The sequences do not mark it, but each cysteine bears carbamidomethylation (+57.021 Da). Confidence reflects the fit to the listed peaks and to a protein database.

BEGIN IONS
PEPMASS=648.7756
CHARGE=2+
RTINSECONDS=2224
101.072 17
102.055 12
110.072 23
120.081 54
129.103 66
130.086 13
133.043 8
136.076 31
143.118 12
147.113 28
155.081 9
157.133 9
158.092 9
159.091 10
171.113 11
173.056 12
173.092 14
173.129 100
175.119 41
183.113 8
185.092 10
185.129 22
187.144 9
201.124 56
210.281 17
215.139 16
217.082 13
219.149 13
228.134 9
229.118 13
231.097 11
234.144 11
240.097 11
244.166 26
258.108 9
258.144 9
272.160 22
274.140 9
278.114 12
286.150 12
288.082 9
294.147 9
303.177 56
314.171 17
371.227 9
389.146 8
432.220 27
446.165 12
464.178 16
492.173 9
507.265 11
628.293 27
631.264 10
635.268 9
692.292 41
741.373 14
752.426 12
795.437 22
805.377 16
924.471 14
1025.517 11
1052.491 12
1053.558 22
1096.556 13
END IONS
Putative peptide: N(deam)GDGFIGPDEM(ox)K, 0.98
Modified residues: deamidation on N1 and oxidation on M11
Chemical formula: C54H81N13O22S
Calculated mass: 1295.5340 Da
Precursor mass error: +2.1 ppm
Share of listed intensity explained: 28%
Protein: Calmodulin-like (LOC116300054, A0A6P8IDX1)
Residues: 96-107
Precursor neutral mass: 1295.537 Da
Order not fixed by the main ion series: N1-G2, G4-F5, P8-E10
What each peak is:
- immonium E, 102.055
- immonium F, 120.081
- y1-H2O, 129.103
- y1-NH3, 130.086
- y1, 147.113
- b2, 173.056
- b3, 288.082
- y2, 294.147
- a5, 464.178
- b5, 492.173
- y6-CH4SO, 628.293
- y5, 635.268
- y6, 692.292
- y7-CH4SO, 741.373
- y7, 805.377

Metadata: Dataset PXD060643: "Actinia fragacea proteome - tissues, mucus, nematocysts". Source organism: Actinia fragacea. Sample details: extract: SDT buffer protein extract, trypsin digest. Protease used: trypsin. Recorded with HCD fragmentation (instrument: Q Exactive HF).